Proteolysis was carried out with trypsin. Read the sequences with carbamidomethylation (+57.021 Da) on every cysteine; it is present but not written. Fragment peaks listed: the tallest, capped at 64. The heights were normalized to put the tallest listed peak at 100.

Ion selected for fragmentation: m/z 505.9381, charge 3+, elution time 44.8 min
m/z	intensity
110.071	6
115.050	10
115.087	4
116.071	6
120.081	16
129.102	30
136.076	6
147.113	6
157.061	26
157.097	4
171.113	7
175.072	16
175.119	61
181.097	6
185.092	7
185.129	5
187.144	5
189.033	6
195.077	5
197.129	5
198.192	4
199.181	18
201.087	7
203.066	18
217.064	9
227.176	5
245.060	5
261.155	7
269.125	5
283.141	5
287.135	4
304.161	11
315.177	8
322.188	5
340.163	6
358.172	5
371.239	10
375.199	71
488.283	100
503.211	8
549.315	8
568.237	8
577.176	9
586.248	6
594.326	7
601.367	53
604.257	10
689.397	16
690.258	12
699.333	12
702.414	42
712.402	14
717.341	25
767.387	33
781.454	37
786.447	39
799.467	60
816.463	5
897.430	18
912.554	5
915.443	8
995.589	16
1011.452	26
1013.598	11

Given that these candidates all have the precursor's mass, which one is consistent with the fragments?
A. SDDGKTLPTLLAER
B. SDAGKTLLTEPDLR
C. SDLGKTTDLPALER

A, i.e. SDDGKTLPTLLAER.

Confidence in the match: 99%
Assignments:
a2	175.07
y1	175.12
int. LA	185.13
int. LL-CO	199.18
int. AE	201.09
b2	203.07
int. LL	227.18
y2-NH3	287.14
y2	304.16
y3-NH3	358.17
y3	375.20
y4	488.28
b5	503.21
b6-H2O	586.25
y5	601.37
b6	604.26
b7-H2O	699.33
y6	702.41
b7	717.34
y7-H2O	781.45
y7	799.47
b9-H2O	897.43
y8	912.55
b9	915.44
y9-H2O	995.59
y9	1013.60